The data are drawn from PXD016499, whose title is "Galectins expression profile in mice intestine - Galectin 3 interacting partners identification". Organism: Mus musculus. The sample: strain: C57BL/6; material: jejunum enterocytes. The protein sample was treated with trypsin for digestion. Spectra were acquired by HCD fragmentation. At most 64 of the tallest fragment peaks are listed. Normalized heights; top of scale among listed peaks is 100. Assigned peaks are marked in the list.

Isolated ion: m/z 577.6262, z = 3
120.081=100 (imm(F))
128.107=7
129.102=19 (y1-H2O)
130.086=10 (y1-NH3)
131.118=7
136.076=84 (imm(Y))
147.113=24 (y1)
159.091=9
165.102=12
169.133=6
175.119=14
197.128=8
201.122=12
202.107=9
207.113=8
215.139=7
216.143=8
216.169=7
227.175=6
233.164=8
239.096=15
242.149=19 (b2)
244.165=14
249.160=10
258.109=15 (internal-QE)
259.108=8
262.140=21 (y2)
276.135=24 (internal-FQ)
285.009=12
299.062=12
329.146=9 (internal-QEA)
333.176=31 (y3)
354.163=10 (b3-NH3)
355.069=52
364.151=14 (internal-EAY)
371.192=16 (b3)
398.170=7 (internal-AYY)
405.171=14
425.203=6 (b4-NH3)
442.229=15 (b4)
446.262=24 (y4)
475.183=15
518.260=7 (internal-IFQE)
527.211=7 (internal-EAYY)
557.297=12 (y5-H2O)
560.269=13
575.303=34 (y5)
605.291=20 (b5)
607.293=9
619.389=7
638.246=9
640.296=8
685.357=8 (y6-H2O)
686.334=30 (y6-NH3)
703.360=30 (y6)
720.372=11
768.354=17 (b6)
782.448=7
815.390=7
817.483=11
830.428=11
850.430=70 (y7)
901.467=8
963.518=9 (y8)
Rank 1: LQEAYYIFQELADK
Est. probability: 99%
Molecular formula: C81H119N17O25
Calculated mass: 1729.8563 Da
Error: +0.3 ppm
Backbone bonds with an ion: 12 of 13
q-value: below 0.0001
Protein: Coatomer subunit epsilon (Cope, O89079)